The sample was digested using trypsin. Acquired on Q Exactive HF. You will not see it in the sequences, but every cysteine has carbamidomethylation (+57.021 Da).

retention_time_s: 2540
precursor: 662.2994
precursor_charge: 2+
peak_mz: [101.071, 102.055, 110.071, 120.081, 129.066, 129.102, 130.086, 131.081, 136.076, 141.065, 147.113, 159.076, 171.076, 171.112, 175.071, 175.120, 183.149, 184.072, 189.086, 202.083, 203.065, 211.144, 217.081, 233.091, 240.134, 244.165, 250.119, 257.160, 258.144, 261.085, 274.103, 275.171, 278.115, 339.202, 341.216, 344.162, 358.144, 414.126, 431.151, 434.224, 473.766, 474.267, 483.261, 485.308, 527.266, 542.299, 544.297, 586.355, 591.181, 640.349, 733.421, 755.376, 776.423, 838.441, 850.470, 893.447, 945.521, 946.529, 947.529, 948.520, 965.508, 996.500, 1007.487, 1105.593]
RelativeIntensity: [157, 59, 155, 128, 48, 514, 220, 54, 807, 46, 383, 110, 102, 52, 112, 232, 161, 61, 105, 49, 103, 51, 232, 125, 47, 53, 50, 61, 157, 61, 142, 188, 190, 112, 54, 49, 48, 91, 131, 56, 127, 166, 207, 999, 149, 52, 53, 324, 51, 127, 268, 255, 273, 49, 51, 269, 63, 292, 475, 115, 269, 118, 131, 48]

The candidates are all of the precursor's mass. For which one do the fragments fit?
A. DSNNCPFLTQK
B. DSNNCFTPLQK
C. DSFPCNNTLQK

B = DSNNCFTPLQK. Per candidate, the matched b and y ions number 8 for A, 10 for B and 3 for C.

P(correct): 90%
Explained peaks:
m/z 101.071: immonium Q
m/z 120.081: immonium F
m/z 129.102: y1-H2O+
m/z 130.086: y1-NH3+
m/z 147.113: y1+
m/z 175.071: a2+
m/z 203.065: b2+
m/z 257.160: y2-H2O+
m/z 258.144: y2-NH3+
m/z 275.171: y2+
m/z 339.202: int(PLQ)
m/z 414.126: b4-NH3+
m/z 431.151: b4+
m/z 485.308: y4+
m/z 586.355: y5+
m/z 591.181: b5+
m/z 733.421: y6+
m/z 893.447: y7+
m/z 1007.487: y8+